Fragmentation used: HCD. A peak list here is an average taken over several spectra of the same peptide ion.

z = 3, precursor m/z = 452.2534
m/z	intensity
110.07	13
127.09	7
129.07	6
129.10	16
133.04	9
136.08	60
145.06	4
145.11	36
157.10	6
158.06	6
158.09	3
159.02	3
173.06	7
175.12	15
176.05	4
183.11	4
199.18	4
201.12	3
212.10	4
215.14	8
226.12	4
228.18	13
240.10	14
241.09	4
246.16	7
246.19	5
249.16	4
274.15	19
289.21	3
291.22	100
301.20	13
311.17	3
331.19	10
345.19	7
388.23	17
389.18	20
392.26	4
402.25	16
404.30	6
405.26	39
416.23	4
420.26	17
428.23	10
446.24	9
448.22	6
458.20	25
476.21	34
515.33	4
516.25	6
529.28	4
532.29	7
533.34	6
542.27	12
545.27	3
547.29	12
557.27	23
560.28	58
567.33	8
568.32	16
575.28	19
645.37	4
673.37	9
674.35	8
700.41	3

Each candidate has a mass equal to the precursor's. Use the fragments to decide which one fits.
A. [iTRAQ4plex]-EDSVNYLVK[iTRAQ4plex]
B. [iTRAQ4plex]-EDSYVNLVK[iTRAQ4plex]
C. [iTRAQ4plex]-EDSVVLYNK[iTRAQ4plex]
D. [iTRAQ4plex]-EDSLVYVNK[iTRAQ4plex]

Option C: [iTRAQ4plex]-EDSVVLYNK[iTRAQ4plex]. The b and y ion matches total 5 for A, 4 for B, 8 for C and 5 for D.

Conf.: firm
Ion assignments: y1+ 291.22 | Imm-Y 136.08 | y2+ 405.26 | cleaved tag 145.11 | b3+ 476.21 | b3-H2O+ 458.20 | b4-H2O+ 557.27 | b2+ 389.18 | b4+ 575.28 | b1+ 274.15 | y2-NH3+ 388.23 | y3+ 568.32 | a4+ 547.29 | b5+ 674.35 | a1+ 246.16 | a3+ 448.22